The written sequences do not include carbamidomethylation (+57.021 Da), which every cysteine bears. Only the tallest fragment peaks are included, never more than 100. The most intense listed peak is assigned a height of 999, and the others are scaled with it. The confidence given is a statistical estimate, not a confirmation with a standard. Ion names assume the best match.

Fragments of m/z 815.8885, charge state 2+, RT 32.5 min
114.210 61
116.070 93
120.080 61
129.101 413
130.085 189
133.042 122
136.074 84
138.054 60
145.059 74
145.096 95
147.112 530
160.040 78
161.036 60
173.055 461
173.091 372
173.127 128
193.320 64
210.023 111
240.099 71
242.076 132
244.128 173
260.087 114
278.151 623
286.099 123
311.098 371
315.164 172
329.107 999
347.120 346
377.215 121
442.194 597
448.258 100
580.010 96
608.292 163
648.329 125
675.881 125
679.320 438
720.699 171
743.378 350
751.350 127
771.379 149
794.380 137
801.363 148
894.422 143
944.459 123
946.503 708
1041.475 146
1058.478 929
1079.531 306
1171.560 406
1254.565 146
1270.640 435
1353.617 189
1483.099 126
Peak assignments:
147.112  y1 +K
278.151  y2 +M
377.215  y3 +V
448.258  y4 +A
608.292  y5 +C
679.320  y6 +A
944.459  y8 +QH
1058.478  y9 +N
1171.560  y10 +L
173.055  b1 +[+43.0058]-E
260.087  b2 +S
347.120  b3 +S
1254.565  b11
1353.617  b12 +V
129.101  y1-18
130.085  y1-17
1041.475  y9-17
242.076  b2-18
329.107  b3-18
442.194  b4-18
145.059  a1
133.042  C(cam) immonium
Sequences that fit:
- [+43.0058]-ESSLLNQHACAVMK, 0.85
- anything else, 0.15
Mods: carbamylation on the N-terminus
Formula: C66H111N21O23S2
Share of listed intensity explained: 58%
Backbone bonds with an ion: 12 of 13
From protein: Alpha-fetoprotein (AFP, P02771)
Species: Homo sapiens

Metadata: Sample species: Homo sapiens. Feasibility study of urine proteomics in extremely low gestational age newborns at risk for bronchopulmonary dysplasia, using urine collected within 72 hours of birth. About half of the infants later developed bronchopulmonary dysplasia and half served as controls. 50 µL urine processed by MStern Blotting (PVDF membrane-based 96-well digestion); LC-MS/MS on Q Exactive with data-dependent acquisition. Sample details: material: urine; time: within 72 hours of birth; extract: MStern Blotting tryptic digest. Digestion enzyme: trypsin. Instrument: Q Exactive (fragmentation by HCD).